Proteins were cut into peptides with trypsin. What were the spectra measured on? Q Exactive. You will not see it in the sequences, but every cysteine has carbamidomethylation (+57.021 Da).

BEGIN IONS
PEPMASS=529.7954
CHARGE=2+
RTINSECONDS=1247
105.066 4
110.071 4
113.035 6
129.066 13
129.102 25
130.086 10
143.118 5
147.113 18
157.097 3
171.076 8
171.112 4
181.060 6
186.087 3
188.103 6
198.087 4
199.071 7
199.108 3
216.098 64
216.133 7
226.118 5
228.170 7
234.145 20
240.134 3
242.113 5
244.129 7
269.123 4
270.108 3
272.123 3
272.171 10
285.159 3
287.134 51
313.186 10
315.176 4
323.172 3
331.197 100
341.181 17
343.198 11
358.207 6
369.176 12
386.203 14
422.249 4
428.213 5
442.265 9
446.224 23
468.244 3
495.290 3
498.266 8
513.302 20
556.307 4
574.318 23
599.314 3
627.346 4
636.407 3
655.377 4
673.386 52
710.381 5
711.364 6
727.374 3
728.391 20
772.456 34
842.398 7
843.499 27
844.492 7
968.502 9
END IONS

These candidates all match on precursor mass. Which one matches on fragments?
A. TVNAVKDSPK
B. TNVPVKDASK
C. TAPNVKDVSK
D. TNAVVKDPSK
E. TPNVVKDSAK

Answer D: TNAVVKDPSK. Ion matches (b and y): 7 for A, 5 for B, 2 for C, 13 for D and 2 for E.

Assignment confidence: 0.99
Labelled peaks: 331.197: y3, 216.098: b2, 673.386: y6, 287.134: b3, 772.456: y7, 843.499: y8, 129.102: y1-H2O, 574.318: y5, 446.224: y4, 728.391: b7, 234.145: y2, 147.113: y1, 341.181: internal KDP, 386.203: b4, 369.176: b4-NH3, 343.198: internal VKD, 130.086: y1-NH3, 313.186: y3-H2O, 442.265: internal VVKD, 199.071: b2-NH3, 244.129: internal KD, 228.170: internal VK, 216.133: y2-H2O, 711.364: b7-NH3, 188.103: a2, 358.207: a4, 428.213: y4-H2O, 143.118: internal AV-CO, 710.381: b7-H2O, 171.112: internal AV, 269.123: b3-H2O, 556.307: y5-H2O, 198.087: b2-H2O, 655.377: y6-H2O, 422.249: y8++, 186.087: internal NA, 468.244: b5-NH3, 270.108: b3-NH3